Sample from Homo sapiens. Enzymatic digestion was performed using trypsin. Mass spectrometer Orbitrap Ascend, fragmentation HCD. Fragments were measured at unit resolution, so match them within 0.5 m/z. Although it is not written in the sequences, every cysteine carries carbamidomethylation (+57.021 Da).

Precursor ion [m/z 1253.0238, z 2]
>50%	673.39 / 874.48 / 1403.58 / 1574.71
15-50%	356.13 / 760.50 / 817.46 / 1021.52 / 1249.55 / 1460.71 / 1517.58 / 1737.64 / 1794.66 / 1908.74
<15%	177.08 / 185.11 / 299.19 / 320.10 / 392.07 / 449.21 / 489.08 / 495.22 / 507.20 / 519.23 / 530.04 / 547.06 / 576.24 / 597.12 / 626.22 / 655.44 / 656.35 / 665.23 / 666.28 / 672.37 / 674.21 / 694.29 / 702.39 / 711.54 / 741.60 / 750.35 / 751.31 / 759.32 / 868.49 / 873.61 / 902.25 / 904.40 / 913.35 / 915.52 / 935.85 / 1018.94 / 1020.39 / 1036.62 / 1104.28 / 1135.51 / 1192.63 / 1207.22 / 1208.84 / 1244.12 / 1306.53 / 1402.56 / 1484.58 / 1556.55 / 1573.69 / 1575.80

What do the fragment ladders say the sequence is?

For precursor m/z 1253.0238 and charge 2+: neutral mass 2504.033 Da.

y ions: C-terminus first, starting mass water plus a proton (19.018):
y ion 185.11: +166.09 = a stretch that the mass alone does not identify
y ion 299.19: +114.08 = maybe N, or G + G
y ion 356.13: +56.94 = G
y ion 519.23: +163.10 = Y
y ion 576.24: +57.01 = G
y ion 673.39: +97.15 = P
y ion 760.50: +87.11 = S
y ion 817.46: +56.96 = G
y ion 874.48: +57.02 = G
y ion 1021.52: +147.04 = F
y ion 1135.51: +113.99 = N
y ion 1192.63: +57.12 = G
y ion 1249.55: +56.92 = G
y ion 1306.53: +56.98 = G
y ion 1403.58: +97.05 = P
y ion 1460.71: +57.13 = G
y ion 1517.58: +56.87 = G
y ion 1574.71: +57.13 = G
y ion 1737.64: +162.93 = Y
y ion 1794.66: +57.02 = G
y ion 1908.74: +114.08 = N
Whole peptide (MH+) minus the last y ion: 596.30 = a stretch that the mass alone does not identify

The b series goes from the N-terminus, and its starting value is a proton (1.007):
b ion 597.12: +596.11 = a stretch that the mass alone does not identify
b ion 1484.58: +887.46 = a stretch that the mass alone does not identify

These steps get as far as [596.11 Da]NGYGGGPGGGNFGGSPGYG[114.08 Da][166.09 Da], leaving the gaps open.

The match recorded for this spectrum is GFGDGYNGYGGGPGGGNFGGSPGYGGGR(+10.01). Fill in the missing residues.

596.11 Da is GFGDGY, whose residues add up to 596.223.
114.08 Da is GG, whose residues add up to 114.043.
166.09 Da is R(+10.01), whose residues add up to 166.109.
Whole peptide: calculated 2504.041 Da, measured 2504.033.

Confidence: 99%
Fragment ions:
177.08  a2
185.11  y1
299.19  y3
356.13  y4
519.23  y5
576.24  y6
597.12  b6
655.44  y7-H2O
673.39  y7
674.21  y7 isotope
694.29  b7-NH3
702.39  y16 2+
750.35  b8-H2O
759.32  y18 2+
760.50  y8
817.46  y9
874.48  y10
913.35  b9-H2O
1021.52  y11
1036.62  y23 2+
1135.51  y12
1192.63  y13
1244.12  precursor-H2O 2+
1249.55  y14
1306.53  y15
1403.58  y16
1460.71  y17
1484.58  b17
1517.58  y18
1556.55  y19-H2O
1574.71  y19
1575.80  y19 isotope
1737.64  y20
1794.66  y21
1908.74  y22